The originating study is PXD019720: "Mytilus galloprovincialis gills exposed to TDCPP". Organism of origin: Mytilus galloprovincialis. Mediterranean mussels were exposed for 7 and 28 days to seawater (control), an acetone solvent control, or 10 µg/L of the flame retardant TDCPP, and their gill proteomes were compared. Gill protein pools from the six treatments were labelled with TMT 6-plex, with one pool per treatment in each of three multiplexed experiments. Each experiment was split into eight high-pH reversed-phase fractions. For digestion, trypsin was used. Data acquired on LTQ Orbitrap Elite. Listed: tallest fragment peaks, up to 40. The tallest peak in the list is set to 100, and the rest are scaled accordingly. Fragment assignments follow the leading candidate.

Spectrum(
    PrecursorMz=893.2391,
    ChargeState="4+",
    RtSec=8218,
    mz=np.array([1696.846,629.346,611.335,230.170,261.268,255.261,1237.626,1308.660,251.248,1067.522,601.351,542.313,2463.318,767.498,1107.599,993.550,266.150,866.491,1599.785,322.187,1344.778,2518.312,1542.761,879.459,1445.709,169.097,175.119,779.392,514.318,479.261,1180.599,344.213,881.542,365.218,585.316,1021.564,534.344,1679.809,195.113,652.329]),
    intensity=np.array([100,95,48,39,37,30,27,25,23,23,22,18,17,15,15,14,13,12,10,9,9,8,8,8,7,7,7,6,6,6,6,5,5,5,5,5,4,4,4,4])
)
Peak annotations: 175.119 -> y1 +R, 322.187 -> y2 +F, 879.459 -> y7, 1067.522 -> y9 +GM, 1180.599 -> y10 +L, 1237.626 -> y11 +G, 1308.660 -> y12 +A, 1445.709 -> y13 +H, 1542.761 -> y14 +P, 1599.785 -> y15 +G, 1696.846 -> y16 +P, 2463.318 -> y21, 344.213 -> b2 +[TMT6plex]-GG, 542.313 -> b4 +PT, 629.346 -> b5 +S, 993.550 -> b9, 1107.599 -> b10 +N, 1679.809 -> y16-NH3, 611.335 -> b5-H2O, 514.318 -> a4, 601.351 -> a5, 169.097 -> int. PA, 195.113 -> int. PP, 266.150 -> int. PPA, 365.218 -> int. PPAV, 479.261 -> int. PPAVN, 767.498 -> int. PALQK[TMT6plex], 230.170 -> whole tag
Ranking:
- [TMT6plex]-GGPTSPPAVNPALQK[TMT6plex]PGPHAGLGMVVTEEFR (0.99)
Monoisotopic mass: 3568.9230 Da
Precursor mass error: +1.2 ppm
Intensity explained: 79%
Bond coverage: 16 of 30
Organism: Mytilus galloprovincialis
Observed mass: 3568.927 Da
Order taken from the database: G1-G2, P3-T4, P6-V9, P11-K15, G23-M24, V25-E29